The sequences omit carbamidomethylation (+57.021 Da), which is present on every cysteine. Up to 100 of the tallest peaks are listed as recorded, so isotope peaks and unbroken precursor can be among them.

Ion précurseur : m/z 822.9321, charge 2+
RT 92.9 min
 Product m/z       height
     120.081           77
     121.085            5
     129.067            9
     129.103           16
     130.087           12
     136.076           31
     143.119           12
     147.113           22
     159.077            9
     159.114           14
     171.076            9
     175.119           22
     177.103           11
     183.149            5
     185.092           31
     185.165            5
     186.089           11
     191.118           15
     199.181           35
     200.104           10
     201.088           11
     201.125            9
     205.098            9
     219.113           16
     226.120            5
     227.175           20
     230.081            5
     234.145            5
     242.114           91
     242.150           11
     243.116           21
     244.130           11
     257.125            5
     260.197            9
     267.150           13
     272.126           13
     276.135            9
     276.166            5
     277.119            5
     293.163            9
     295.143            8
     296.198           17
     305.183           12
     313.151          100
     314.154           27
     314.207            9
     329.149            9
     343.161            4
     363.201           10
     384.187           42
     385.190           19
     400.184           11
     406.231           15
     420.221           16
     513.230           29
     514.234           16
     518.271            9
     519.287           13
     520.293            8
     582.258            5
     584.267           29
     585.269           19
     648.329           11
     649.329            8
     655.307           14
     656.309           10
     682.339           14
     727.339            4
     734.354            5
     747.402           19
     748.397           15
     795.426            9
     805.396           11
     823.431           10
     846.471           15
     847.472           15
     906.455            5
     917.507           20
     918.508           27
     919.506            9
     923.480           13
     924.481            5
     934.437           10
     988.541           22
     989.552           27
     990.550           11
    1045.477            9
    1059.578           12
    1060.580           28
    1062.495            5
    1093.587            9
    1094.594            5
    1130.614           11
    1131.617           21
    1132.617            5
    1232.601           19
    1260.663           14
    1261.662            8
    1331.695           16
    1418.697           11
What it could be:
- IISVGLQEASEEELK, 90%
Elemental formula: C71H121N17O27
Calculated mass: 1643.8618 Da
Error: -7.4 ppm
Source protein: VWFA domain-containing protein (COL6A6, A0ABI7ZNB0)
Taxon: Felis catus
Observed mass: 1643.850 Da
Peak identities:
129.103 y1-H2O
130.087 y1-NH3
147.113 y1
199.181 a2
227.175 b2
260.197 y2
296.198 b3-H2O
314.207 b3
734.354 y6
805.396 y7
934.437 y8
1045.477 y9-NH3
1062.495 y9
1232.601 y11
1418.697 y13
Likely also present: FAGQM(+15.99)GIQLFETSAK/2 at m/z 822.41, with b2 219.113, b3 276.135, y3 305.183, y4 406.231, y6 682.339, y7 795.426, y8 923.480, y10 1093.587

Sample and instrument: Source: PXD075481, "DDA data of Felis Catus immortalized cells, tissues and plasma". Organism(s): Felis catus. The sample: material: brain tissue; health: healthy. The digest was prepared with trypsin. The instrument was Q Exactive HF, and the fragmentation method was HCD.